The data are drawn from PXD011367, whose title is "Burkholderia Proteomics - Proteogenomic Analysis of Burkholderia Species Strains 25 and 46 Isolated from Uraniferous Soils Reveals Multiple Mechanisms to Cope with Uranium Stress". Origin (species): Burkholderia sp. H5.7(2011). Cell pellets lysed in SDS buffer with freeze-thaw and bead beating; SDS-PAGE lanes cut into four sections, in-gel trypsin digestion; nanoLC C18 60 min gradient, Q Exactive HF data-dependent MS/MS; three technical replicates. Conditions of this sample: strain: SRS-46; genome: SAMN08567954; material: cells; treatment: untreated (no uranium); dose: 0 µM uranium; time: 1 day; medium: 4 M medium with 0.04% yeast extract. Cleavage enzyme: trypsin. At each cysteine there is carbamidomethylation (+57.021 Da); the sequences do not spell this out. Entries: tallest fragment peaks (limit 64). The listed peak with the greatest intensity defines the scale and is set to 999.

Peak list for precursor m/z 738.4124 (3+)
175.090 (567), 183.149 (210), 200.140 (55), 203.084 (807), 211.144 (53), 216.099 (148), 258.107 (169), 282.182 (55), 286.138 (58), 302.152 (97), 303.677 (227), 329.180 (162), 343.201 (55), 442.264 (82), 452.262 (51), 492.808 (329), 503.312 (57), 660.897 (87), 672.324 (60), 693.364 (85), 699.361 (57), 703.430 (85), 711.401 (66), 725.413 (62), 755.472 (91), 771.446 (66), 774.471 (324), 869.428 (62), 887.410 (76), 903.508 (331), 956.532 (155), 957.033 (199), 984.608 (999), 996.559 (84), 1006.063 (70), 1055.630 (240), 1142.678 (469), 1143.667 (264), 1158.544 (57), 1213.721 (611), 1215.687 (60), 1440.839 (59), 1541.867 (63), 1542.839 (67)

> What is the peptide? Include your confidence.
* MAVGEAITNIASAPIASLDKLK 99%

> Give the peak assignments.
y4 = 503.312; y6 +SL = 703.430; y7 +A = 774.471; y9 +PI = 984.608; y9++ = 492.808; y10 +A = 1055.630; y11 +S = 1142.678; y12 +A = 1213.721; y14 +NI = 1440.839; y15 +T = 1541.867; y15++ = 771.446; y19++ = 956.532; y20++ +V = 1006.063; b2 +MA = 203.084; b3 +V = 302.152; b9-H2O = 869.428; a2 = 175.090; internal PI-CO = 183.149; internal PI = 211.144; internal TN = 216.099; internal GEA = 258.107; internal API = 282.182; internal VGE = 286.138; internal ITN = 329.180; internal ITNI = 442.264; y19++ isotope = 957.033

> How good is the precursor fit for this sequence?
Theory gives m/z 738.4118; the error is then +0.8 ppm.

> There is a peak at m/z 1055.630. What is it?
At m/z 1055.630: y10, corresponding to the last 10 residues (APIASLDKLK), charge 1+.

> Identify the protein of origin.
Phosphoribosylformylglycinamidine synthase (purL, A0A0J5WTC9, Burkholderia cepacia), residues 749 to 770 (shared; other genes: 2).

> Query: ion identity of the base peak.
The peak at m/z 984.608 is assigned to y9, which represents the last 9 residues (PIASLDKLK), charge 1+.